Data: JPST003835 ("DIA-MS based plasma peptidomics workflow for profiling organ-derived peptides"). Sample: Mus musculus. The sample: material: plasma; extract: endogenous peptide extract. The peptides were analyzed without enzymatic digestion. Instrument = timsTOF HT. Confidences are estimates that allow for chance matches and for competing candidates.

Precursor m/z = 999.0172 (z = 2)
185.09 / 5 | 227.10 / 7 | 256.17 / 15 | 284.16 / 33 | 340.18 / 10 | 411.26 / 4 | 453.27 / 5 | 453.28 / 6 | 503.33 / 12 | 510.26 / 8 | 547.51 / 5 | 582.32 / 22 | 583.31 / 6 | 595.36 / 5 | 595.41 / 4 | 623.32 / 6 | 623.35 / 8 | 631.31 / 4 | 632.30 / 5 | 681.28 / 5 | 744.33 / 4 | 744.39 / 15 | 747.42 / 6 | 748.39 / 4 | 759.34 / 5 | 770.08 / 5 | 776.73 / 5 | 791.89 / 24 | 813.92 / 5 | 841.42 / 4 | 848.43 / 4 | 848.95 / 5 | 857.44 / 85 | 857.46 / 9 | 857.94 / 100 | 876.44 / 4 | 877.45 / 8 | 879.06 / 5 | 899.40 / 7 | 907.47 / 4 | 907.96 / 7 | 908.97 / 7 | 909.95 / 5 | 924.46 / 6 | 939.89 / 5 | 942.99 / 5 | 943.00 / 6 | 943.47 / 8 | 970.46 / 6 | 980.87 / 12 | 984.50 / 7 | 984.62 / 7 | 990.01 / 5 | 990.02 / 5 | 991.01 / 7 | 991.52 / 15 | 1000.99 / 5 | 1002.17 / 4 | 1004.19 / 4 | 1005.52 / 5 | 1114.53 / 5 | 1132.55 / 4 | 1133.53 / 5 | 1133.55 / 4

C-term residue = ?
Leucine or isoleucine [L/I].

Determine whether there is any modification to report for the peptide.
Yes, the peptide has acetylation on the N-terminus.

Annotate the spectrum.
503.33 y4
876.44 y7 +EED
1132.55 y9 +QQ
631.31 y10²⁺ +E
744.39 y12²⁺ +LL
857.44 y14²⁺ +PE
185.09 b2 +[Acetyl]-AA
284.16 b3 +V
510.26 b5 +PE
623.35 b6 +L
1114.53 y9-H2O
848.43 y14-H2O²⁺
924.46 b16-H2O²⁺
256.17 a3
990.01 precursor-H2O²⁺
340.18 int(PEL)
453.27 int(PELL)
857.94 y14²⁺ M+1
1133.55 y9 M+1

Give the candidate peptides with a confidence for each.
[Acetyl]-AAVPELLEQQEEDRSKL
Conf.: 99%

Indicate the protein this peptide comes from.
Sorting nexin-5 (Snx5, Q9D8U8), residues 2 to 18.

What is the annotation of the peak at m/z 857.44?
m/z 857.44 corresponds to y14²⁺, i.e. the last 14 residues (PELLEQQEEDRSKL), charge 2+.

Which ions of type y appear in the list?
y4, y7, y9, y10, y12 and y14.

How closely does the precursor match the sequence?
+4.3 ppm, based on a calculated m/z of 999.0129.